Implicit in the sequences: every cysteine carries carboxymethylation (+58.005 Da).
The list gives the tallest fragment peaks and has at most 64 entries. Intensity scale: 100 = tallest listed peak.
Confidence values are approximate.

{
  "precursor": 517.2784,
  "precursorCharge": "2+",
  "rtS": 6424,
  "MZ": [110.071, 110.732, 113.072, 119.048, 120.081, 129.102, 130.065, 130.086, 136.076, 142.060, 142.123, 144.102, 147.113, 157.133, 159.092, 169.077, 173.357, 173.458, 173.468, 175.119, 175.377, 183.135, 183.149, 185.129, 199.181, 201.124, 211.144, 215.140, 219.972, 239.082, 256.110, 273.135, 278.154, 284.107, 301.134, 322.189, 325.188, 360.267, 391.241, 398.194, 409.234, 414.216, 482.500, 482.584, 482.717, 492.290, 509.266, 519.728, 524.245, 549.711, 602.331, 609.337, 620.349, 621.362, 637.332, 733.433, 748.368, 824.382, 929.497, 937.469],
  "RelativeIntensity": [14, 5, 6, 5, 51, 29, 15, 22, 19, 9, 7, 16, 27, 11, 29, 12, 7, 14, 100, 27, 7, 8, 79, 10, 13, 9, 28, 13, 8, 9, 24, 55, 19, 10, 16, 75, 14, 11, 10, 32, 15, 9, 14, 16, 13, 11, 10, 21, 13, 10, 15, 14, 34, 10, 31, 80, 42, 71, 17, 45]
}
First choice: NWIQTIMK
Certainty: high
Modifications: none | Calculated mass: 1032.5426 Da | Share of listed intensity explained: 27% | Bonds covered: 6 of 7 | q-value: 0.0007 | Observed mass: 1032.542 Da | Stretches of unproven order: N1-W2
Interpreted peaks: y1-H2O (129.102), y1-NH3 (130.086), y1 (147.113), imm(W) (159.092), a2 (273.135), y2 (278.154), b2-NH3 (284.107), b2 (301.134), y3 (391.241), b3 (414.216), y4 (492.290), y5-H2O (602.331), y5 (620.349), y6 (733.433)

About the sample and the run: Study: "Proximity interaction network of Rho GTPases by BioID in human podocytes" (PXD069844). Derived from Homo sapiens. Experimental condition: material: immortalized podocytes, streptavidin pulldown; treatment: BioID bait Rac1; genotype: nucleotide-free mutant. For digestion, trypsin was used. MS/MS acquired on Orbitrap Fusion.